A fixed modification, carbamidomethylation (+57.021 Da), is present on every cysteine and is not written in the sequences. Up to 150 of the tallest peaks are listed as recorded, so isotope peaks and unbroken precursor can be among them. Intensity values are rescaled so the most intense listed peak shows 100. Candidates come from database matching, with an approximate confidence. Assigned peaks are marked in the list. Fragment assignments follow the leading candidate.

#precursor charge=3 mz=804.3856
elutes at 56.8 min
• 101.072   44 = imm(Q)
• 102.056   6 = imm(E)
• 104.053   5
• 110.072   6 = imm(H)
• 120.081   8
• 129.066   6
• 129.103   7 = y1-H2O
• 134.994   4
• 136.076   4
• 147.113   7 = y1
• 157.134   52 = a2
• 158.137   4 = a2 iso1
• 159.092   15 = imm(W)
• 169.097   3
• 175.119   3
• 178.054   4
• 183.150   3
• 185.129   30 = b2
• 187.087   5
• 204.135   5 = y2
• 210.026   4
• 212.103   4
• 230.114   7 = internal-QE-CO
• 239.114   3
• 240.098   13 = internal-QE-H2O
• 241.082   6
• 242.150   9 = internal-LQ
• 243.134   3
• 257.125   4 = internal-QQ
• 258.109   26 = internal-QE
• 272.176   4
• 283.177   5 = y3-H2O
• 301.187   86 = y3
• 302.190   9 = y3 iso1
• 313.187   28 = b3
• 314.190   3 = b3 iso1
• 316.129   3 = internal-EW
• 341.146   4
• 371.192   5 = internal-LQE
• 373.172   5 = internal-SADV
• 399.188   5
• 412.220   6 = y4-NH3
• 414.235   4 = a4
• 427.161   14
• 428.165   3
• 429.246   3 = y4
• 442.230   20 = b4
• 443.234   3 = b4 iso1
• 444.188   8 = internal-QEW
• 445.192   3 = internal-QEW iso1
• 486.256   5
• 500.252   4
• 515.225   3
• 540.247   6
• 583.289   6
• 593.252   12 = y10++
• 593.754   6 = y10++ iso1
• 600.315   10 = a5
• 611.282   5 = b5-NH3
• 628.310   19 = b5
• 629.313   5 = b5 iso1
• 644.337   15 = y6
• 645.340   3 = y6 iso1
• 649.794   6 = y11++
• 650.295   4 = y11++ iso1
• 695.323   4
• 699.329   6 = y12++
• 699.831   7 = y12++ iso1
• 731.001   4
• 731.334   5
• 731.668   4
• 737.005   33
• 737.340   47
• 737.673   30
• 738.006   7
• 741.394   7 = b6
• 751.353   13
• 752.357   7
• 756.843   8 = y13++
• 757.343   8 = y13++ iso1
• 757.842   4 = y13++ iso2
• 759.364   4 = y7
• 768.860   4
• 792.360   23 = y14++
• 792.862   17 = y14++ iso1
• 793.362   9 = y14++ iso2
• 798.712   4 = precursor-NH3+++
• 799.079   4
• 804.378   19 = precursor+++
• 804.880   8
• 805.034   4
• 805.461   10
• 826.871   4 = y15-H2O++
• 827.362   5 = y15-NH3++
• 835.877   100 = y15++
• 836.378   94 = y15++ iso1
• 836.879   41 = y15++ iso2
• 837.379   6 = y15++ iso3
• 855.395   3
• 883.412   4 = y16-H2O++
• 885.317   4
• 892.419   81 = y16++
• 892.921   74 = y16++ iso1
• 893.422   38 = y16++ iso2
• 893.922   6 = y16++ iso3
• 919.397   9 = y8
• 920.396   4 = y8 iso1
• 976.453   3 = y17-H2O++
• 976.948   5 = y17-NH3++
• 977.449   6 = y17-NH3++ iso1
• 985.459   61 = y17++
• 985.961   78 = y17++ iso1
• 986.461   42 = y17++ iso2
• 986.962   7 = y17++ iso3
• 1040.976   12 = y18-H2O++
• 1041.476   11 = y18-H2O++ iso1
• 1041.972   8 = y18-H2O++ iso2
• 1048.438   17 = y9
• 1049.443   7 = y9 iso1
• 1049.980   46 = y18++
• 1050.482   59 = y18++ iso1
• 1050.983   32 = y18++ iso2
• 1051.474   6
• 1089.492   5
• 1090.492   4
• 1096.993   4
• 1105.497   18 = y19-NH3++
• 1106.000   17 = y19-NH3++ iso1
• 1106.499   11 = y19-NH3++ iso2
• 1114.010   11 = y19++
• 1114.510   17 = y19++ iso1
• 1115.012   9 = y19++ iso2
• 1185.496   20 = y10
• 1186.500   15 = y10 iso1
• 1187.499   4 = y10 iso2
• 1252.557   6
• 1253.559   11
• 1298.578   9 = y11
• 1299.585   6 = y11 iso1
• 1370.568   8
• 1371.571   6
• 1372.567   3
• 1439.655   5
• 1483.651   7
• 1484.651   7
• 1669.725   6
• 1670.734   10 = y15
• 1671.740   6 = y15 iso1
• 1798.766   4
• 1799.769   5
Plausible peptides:
#1 ALQEWLSADVLHECDSQQPGK (secure, 99%)
PTMs: only the fixed ones | Chemical formula: C103H159N29O36S | Theoretical neutral mass: 2410.1223 Da | Intensity explained: 81% | Backbone bonds with an ion: 18 of 20 | Neutral mass: 2410.135 Da | Order taken from the database: A1-L2, S16-Q17

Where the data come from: Derived from Homo sapiens. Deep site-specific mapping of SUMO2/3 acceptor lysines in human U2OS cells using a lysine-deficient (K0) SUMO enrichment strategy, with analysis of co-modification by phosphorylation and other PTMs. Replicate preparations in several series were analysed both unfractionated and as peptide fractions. The proteins had been digested by trypsin. Fragmentation = HCD.